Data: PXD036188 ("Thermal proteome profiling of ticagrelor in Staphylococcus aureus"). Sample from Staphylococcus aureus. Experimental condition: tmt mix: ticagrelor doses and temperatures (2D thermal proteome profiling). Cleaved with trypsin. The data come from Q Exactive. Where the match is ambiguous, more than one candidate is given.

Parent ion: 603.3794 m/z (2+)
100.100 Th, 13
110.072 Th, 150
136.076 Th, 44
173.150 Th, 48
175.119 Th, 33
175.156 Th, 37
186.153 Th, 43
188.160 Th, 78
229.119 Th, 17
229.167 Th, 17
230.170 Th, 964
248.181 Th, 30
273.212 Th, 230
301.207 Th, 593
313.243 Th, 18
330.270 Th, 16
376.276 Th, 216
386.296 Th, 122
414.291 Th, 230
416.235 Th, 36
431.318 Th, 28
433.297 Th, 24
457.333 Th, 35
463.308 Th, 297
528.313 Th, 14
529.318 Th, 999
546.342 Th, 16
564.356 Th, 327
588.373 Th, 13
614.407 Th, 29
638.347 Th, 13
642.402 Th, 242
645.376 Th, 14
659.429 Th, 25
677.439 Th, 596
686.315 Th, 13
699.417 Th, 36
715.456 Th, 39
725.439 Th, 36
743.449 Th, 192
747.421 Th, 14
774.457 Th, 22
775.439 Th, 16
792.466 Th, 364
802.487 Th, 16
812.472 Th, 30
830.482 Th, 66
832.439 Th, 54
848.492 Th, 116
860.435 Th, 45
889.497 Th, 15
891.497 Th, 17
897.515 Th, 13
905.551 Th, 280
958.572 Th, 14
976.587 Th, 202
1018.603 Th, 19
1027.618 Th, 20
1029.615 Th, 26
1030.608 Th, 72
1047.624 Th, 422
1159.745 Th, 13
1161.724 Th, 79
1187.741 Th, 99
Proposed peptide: [+229.1629]-AIDLTSK[+229.1629], probability 0.99
Formula: C48[13C]8H98N10[15N]2O16
Precursor mass error: +0.8 ppm
Explained intensity: 75%
Backbone bonds with an ion: 6 of 6
Measured neutral mass: 1204.744 Da
Residues the ladder does not order: none
Fragment matches:
100.100 Th, 13 "n/a"
110.072 Th, 150 "n/a"
136.076 Th, 44 "n/a"
173.150 Th, 48 "n/a"
175.119 Th, 33 "n/a"
175.156 Th, 37 "n/a"
186.153 Th, 43 "n/a"
188.160 Th, 78 "n/a"
229.119 Th, 17 "internal ID"
229.167 Th, 17 "n/a"
230.170 Th, 964 "whole tag"
248.181 Th, 30 "n/a"
273.212 Th, 230 "a1"
301.207 Th, 593 "b1"
313.243 Th, 18 "n/a"
330.270 Th, 16 "n/a"
376.276 Th, 216 "y1"
386.296 Th, 122 "a2"
414.291 Th, 230 "b2"
416.235 Th, 36 "n/a"
431.318 Th, 28 "n/a"
433.297 Th, 24 "n/a"
457.333 Th, 35 "n/a"
463.308 Th, 297 "y2"
528.313 Th, 14 "n/a"
529.318 Th, 999 "b3"
546.342 Th, 16 "y3-H2O"
564.356 Th, 327 "y3"
588.373 Th, 13 "n/a"
614.407 Th, 29 "a4"
638.347 Th, 13 "n/a"
642.402 Th, 242 "b4"
645.376 Th, 14 "n/a"
659.429 Th, 25 "y4-H2O"
677.439 Th, 596 "y4"
686.315 Th, 13 "n/a"
699.417 Th, 36 "n/a"
715.456 Th, 39 "a5"
725.439 Th, 36 "b5-H2O"
743.449 Th, 192 "b5"
747.421 Th, 14 "n/a"
774.457 Th, 22 "y5-H2O"
775.439 Th, 16 "y5-NH3"
792.466 Th, 364 "y5"
802.487 Th, 16 "a6"
812.472 Th, 30 "b6-H2O"
830.482 Th, 66 "b6"
832.439 Th, 54 "n/a"
848.492 Th, 116 "n/a"
860.435 Th, 45 "n/a"
889.497 Th, 15 "n/a"
891.497 Th, 17 "n/a"
897.515 Th, 13 "n/a"
905.551 Th, 280 "y6"
958.572 Th, 14 "n/a"
976.587 Th, 202 "n/a"
1018.603 Th, 19 "n/a"
1027.618 Th, 20 "n/a"
1029.615 Th, 26 "n/a"
1030.608 Th, 72 "n/a"
1047.624 Th, 422 "n/a"
1159.745 Th, 13 "n/a"
1161.724 Th, 79 "n/a"
1187.741 Th, 99 "n/a"